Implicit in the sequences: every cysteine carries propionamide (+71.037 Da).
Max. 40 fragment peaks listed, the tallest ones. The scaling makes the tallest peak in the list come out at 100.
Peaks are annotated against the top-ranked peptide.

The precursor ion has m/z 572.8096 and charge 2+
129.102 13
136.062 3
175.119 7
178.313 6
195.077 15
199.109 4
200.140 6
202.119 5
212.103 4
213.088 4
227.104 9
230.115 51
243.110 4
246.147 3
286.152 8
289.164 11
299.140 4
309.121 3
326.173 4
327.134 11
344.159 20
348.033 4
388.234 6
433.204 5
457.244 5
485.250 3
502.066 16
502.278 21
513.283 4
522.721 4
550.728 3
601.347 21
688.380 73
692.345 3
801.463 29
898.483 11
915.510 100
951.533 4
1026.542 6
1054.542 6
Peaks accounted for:
915.51,y9
688.38,y7
230.12,b2
801.46,y8
601.35,y6
502.28,y5
344.16,b3
289.16,y3
898.48,y9-NH3
327.13,b3-NH3
175.12,y1
388.23,y4
1026.54,y10-NH3
457.24,b4
202.12,a2
243.11,int(QN)
213.09,b2-NH3
212.10,b2-H2O
513.28,y10-H2O++
485.25,y5-NH3
Best candidate: TQNLSVNVGGR
Certainty: very strong
Mods: none; Molecular formula: C46H81N17O17; Calculated monoisotopic mass: 1143.5996 Da; Error: +4.4 ppm; Neutral mass: 1143.605 Da; Order not fixed by the main ion series: T1-Q2

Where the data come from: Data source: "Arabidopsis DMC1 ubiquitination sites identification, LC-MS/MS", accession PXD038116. Sample details: organism: Arabidopsis thaliana; material: recombinant DMC1 protein purified from Escherichia coli; treatment: in vitro ubiquitination assay. Peptides were generated by digestion with trypsin. What were the spectra measured on? Orbitrap Fusion Lumos.